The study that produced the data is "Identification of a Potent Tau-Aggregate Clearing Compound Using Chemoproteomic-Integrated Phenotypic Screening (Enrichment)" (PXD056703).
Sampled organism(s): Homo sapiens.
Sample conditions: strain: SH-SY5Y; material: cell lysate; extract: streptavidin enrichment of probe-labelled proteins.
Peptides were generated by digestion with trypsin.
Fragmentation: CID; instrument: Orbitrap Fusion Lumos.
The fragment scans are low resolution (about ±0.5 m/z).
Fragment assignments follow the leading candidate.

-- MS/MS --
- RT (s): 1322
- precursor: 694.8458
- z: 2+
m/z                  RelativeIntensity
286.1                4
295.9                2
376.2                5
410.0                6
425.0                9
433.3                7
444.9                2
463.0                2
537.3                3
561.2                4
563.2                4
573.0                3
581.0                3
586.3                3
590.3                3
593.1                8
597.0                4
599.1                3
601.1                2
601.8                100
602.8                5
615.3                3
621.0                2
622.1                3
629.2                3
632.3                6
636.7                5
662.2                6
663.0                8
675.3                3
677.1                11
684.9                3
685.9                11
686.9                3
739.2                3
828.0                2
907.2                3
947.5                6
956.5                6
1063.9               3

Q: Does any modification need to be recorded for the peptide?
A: Yes. Mods: a TMT 6/10/11-plex tag on K12.

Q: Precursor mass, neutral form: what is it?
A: Neutral mass = 2 × (m/z − 1.00728) = 1387.677 Da.

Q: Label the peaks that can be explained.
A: y1+ = 376.2 | b5-NH3+ = 425.0 | y2+ = 433.3 | y3+ = 561.2 | y10++ = 601.8 | y4-NH3+ = 615.3 | y4+ = 632.3 | prec-H2O++ = 685.9 | b8-H2O+ = 739.2 | y7+ = 947.5 | b10+ = 956.5

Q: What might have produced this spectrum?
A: DAPGTGEEAQGK[TMT6plex] 0.99

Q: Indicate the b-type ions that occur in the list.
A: b10.